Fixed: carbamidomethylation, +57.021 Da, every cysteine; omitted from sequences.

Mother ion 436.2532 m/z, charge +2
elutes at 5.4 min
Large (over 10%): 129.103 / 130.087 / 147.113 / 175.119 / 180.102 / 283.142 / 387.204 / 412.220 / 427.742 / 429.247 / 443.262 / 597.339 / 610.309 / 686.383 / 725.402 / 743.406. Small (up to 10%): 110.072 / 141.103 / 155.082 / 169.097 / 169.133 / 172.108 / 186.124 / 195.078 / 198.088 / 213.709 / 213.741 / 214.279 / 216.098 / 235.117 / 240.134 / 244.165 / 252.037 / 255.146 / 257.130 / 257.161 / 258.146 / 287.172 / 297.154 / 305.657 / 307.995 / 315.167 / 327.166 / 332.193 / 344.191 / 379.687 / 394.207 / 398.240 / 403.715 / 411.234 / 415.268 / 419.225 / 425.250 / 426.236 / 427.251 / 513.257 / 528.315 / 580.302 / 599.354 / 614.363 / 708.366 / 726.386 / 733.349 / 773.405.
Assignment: KGSAVPGQK
Probability: 0.99
PTMs: none
Formula: C37H66N12O12
Matched intensity: 74%
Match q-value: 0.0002
Source protein: Serpin B6 (serpinb14, E7EXC4)
Position in protein: 111-119
Neutral mass: 870.492 Da
Order taken from the database: none
Labelled peaks: [(129.103, "y1-H2O"), (130.087, "y1-NH3"), (147.113, "y1"), (155.082, "int. PG"), (169.097, "b2-NH3"), (186.124, "b2"), (198.088, "int. GSA-H2O"), (216.098, "int. GSA"), (255.146, "b3-H2O"), (257.161, "y2-H2O"), (258.146, "y2-NH3"), (283.142, "int. PGQ"), (315.167, "y3-NH3"), (327.166, "b4-NH3"), (332.193, "y3"), (344.191, "b4"), (411.234, "y4-H2O"), (412.220, "y4-NH3"), (415.268, "a5"), (425.250, "b5-H2O"), (426.236, "b5-NH3"), (427.251, "precursor-H2O^2+"), (427.742, "precursor-NH3^2+"), (429.247, "y4"), (443.262, "b5"), (528.315, "y5"), (597.339, "b7"), (599.354, "y6"), (686.383, "y7"), (708.366, "b8-NH3"), (725.402, "b8"), (726.386, "y8-NH3"), (743.406, "y8")]

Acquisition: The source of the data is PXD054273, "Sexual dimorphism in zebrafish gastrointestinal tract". This one is from Danio rerio. Conditions of this sample: material: gastrointestinal tract. Digestion enzyme: trypsin. Mass spectrometer Q Exactive HF, fragmentation HCD.